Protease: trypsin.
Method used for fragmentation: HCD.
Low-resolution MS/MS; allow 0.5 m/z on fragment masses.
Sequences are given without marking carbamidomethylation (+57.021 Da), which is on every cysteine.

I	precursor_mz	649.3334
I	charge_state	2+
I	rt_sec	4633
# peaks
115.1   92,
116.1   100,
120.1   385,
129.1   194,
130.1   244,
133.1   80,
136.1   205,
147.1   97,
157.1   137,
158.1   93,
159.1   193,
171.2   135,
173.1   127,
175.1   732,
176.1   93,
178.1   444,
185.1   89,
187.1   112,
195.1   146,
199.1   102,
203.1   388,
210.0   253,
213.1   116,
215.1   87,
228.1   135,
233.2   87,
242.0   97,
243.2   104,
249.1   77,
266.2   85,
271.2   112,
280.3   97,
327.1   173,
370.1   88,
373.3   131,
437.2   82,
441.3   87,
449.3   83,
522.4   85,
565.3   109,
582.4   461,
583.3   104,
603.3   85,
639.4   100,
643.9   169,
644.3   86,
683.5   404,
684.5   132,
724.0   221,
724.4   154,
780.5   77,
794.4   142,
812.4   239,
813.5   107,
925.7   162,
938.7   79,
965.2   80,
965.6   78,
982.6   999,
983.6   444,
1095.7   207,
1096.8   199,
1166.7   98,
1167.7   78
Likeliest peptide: MALGLETPYFR (confidence 0.99)
Modifications: none
Chemical formula: C60H92N14O16S
Calculated mass: 1296.6536 Da
Mass error: -1.1 ppm
Intensity explained: 51%
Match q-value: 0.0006
Cleavage: one end was not made by the enzyme
Peak annotations:
y4	582.4
y5 +T	683.5
y6 +E	812.4
y7 +L	925.7
y8 +G	982.6
y9 +L	1095.7
y10 +A	1166.7
b2 +MA	203.1
b4 +LG	373.3
y1-H2O	157.1
y4-NH3	565.3
y6-H2O	794.4
y8-NH3	965.6
b2-H2O	185.1
y1 or a2	175.1
F immonium	120.1
Y immonium	136.1
y4+i	583.3
y5+i	684.5
y8+i	983.6
y10+i	1167.7